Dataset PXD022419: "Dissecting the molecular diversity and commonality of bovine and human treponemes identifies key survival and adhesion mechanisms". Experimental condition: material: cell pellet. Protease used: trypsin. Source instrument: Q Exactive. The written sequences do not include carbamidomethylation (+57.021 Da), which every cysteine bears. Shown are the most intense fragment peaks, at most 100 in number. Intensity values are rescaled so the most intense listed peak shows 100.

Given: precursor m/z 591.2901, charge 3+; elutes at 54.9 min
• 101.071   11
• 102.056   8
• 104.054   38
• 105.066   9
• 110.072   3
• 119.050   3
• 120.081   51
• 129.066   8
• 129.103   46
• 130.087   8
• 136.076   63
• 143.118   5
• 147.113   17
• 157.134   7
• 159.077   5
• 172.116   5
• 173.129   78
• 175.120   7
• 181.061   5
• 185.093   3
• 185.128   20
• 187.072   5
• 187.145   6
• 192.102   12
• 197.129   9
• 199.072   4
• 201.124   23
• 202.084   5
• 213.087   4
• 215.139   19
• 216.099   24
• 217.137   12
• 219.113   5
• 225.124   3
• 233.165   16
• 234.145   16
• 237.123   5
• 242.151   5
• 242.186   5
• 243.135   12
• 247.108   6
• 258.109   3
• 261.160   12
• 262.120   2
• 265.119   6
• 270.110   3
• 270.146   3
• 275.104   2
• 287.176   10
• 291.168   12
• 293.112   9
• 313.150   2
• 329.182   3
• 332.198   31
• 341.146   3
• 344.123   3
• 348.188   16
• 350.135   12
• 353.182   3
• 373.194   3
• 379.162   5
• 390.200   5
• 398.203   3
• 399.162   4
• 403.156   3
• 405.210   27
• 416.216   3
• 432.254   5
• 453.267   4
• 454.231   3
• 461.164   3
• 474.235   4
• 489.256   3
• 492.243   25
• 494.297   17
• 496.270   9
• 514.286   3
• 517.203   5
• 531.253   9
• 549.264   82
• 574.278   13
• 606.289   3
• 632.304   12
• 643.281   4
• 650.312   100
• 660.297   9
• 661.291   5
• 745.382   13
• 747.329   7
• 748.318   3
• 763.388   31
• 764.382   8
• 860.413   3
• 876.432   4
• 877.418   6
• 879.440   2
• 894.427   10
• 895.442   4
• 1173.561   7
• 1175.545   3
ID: SLSQYEGLMLTGSGGGSK
Probability: 0.99
Mods: none | Formula: C74H122N20O28S | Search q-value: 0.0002 | Observed mass: 1770.848 Da | Stretches of unproven order: S1-L2, S3-Q4, Y5-L10
Fragment matches:
147.113: y1
234.145: y2
291.168: y3
348.188: y4
405.210: y5
492.243: y6
549.264: y7
650.312: y8
201.124: b2
416.216: b4
129.103: y1-H2O
130.087: y1-NH3
474.235: y6-H2O
531.253: y7-H2O
632.304: y8-H2O
745.382: y9-H2O
373.194: y9-H2O++
876.432: y10-H2O
877.418: y10-NH3
270.146: b3-H2O
398.203: b4-H2O
747.329: b7-H2O
748.318: b7-NH3
860.413: b8-H2O
173.129: a2
159.077: internal TG
187.072: internal EG
187.145: internal LT-CO
197.129: internal LT-H2O
202.084: internal GSG
215.139: internal LT
216.099: internal SQ
265.119: internal YE-CO
275.104: internal YE-H2O
293.112: internal YE
329.182: internal LSQ
350.135: internal YEG
379.162: internal SQY
101.071: imm Q
102.056: imm E
104.054: imm M
136.076: imm Y